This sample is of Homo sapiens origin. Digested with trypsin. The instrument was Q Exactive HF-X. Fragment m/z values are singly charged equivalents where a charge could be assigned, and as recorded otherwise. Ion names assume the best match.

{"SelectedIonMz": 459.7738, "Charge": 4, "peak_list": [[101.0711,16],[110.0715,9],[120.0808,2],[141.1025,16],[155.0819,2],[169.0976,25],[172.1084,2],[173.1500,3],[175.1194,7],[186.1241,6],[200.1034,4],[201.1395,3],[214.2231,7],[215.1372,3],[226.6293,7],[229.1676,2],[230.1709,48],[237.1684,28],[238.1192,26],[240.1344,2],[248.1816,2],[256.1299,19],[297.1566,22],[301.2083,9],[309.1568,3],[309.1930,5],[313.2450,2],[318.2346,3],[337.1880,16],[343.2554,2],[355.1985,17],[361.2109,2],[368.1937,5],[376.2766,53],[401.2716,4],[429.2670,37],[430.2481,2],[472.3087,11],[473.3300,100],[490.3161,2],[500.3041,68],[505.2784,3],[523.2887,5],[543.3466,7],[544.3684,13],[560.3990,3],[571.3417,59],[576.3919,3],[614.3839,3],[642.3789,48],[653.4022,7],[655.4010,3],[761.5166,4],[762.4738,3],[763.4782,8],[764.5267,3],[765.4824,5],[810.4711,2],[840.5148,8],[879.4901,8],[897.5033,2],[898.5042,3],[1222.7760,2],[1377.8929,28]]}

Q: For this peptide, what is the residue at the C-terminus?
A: K, lysine.

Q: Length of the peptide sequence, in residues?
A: Residue count: 15.

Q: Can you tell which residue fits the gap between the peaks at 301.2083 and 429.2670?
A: With a residue mass of 128.0586, glutamine (Q) matches the gap of 128.0587.

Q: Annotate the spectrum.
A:
- 376.2766: y1 +K(+229.16)
- 473.3300: y2 +P
- 237.1684: y2^2+
- 544.3684: y3 +A
- 840.5148: y6 +PAQ
- 301.2083: b1 +(+229.16)-A
- 429.2670: b2 +Q
- 500.3041: b3 +A
- 571.3417: b4 +A
- 642.3789: b5 +A
- 810.4711: b7 +PA
- 897.5033: b8 +S
- 655.4010: y4-17
- 879.4901: b8-18
- 401.2716: a2
- 472.3087: a3
- 543.3466: a4
- 614.3839: a5
- 141.1025: int AP-28
- 169.0976: int AP
- 172.1084: int QA-28
- 200.1034: int QA
- 238.1192: int PAS-18
- 240.1344: int AAP
- 256.1299: int PAS
- 297.1566: int PAQ
- 355.1985: int PASV
- 368.1937: int PAQA
- 523.2887: int PASVPA
- 101.0711: imm(Q)
- 230.1709: tag ion

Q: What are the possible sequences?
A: (+229.16)-AQAAAPASVPAQAPK(+229.16) 99%

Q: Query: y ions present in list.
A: y1, y2, y3 and y6.